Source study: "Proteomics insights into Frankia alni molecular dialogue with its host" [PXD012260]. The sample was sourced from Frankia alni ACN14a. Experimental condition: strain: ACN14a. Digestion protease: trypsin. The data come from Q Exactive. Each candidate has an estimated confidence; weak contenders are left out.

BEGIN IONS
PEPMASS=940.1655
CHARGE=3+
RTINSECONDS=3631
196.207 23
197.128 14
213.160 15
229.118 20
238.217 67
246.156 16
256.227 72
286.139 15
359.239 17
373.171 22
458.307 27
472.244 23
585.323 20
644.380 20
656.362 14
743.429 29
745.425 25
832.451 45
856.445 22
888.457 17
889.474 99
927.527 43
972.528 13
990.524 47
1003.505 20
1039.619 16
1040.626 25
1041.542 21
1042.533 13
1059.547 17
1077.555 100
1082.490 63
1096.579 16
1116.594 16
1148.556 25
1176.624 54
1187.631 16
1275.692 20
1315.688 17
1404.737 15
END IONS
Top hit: SGLDVLAEAFLAAGVEVVSTGSTADVLAR (confidence 99%)
PTMs: none
Calculated monoisotopic mass: 2817.4760 Da
Precursor mass error: -0.5 ppm
Bonds covered: 21 of 28
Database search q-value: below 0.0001
Source protein: Bifunctional purine biosynthesis protein PurH (purH, Q0RRJ4)
Species: Frankia alni
Observed mass: 2817.475 Da
Labelled peaks: 213.16 is internal VL; 229.12 is internal LD; 246.16 is y2; 286.14 is internal GLD; 359.24 is y3; 373.17 is b4; 458.31 is y4; 472.24 is b5; 585.32 is b6; 644.38 is y6; 656.36 is b7; 745.43 is y7; 832.45 is y8; 856.45 is b9; 889.47 is y9; 990.52 is y10; 1003.51 is b10; 1059.55 is y11-H2O; 1077.56 is y11; 1116.59 is b11; 1176.62 is y12; 1187.63 is b12; 1275.69 is y13; 1315.69 is b14; 1404.74 is y14